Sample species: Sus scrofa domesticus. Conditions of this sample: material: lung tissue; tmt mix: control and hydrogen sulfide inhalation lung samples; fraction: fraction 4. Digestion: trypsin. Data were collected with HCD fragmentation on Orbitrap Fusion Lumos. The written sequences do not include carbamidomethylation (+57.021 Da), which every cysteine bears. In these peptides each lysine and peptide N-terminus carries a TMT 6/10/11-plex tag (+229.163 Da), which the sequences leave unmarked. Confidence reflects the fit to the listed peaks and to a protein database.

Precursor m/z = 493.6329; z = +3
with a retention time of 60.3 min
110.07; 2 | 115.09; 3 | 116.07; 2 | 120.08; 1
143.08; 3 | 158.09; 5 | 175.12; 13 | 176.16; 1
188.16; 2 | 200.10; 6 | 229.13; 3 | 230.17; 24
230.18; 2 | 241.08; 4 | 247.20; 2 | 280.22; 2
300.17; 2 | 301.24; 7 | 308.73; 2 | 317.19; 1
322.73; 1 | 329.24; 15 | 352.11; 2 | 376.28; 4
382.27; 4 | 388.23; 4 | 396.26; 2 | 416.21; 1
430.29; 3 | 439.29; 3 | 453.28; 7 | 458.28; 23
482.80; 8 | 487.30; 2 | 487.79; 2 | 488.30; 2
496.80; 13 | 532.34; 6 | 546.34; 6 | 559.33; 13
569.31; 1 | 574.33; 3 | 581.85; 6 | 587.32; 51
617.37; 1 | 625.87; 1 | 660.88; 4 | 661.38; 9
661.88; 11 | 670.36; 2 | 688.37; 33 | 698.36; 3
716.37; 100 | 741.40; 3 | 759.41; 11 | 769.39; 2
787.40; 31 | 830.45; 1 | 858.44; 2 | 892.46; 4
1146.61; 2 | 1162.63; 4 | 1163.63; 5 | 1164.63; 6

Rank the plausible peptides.
KGFNSVAAAR
Probability: 99%

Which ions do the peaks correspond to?
120.08: Imm-F, 158.09: y1-NH3, 175.12: y1, 229.13: y2-NH3, 230.17: intact tag, 300.17: y3-NH3, 317.19: y3, 322.73: b2²⁺, 388.23: y4, 396.26: b3²⁺, 453.28: b4²⁺, 487.30: y5, 487.79: b5-H2O²⁺, 488.30: b5-H2O²⁺ M+1, 496.80: b5²⁺, 546.34: b6²⁺, 574.33: y6, 581.85: b7²⁺, 617.37: b8²⁺, 670.36: y7-H2O, 688.37: y7, 892.46: y9

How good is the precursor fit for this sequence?
Calculation gives m/z 493.6330, hence an error of -0.1 ppm.

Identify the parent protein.
Epoxide hydrolase 1 (EPHX1, P79381), residues 197 to 206; the same sequence is also encoded elsewhere (other genes: 10).

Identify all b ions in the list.
b2, b3, b4, b5, b6, b7 and b8.

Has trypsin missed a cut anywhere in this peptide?
1 (after K1).